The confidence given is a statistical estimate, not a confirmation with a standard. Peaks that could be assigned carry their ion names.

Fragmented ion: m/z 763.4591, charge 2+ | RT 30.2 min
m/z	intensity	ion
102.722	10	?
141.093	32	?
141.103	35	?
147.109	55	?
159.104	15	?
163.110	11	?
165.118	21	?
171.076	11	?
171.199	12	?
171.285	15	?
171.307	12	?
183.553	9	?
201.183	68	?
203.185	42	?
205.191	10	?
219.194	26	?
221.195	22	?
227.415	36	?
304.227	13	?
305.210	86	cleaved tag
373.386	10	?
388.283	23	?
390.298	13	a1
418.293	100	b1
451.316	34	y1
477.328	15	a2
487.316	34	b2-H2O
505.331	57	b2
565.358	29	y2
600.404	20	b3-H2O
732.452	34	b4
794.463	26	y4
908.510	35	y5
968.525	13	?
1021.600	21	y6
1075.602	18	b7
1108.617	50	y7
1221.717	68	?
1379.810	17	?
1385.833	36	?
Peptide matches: {"[+304.2054]-LSINTQNK[+304.2054]": "99%"}
Modified residues: an iTRAQ 8-plex tag on the N-terminus and an iTRAQ 8-plex tag on K8 | Molecular formula: C52[13C]14H116N18[15N]2O20 | Calculated monoisotopic mass: 1524.9085 Da | Observed mass: 1524.904 Da

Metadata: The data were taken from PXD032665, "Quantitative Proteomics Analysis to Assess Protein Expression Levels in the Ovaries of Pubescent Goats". Sampled organism(s): Capra hircus. The sample: strain: Anhui white goat; material: ovary; itraq mix: prepubertal and pubertal ovaries. Digestion was done with trypsin. MS instrument: Q Exactive HF.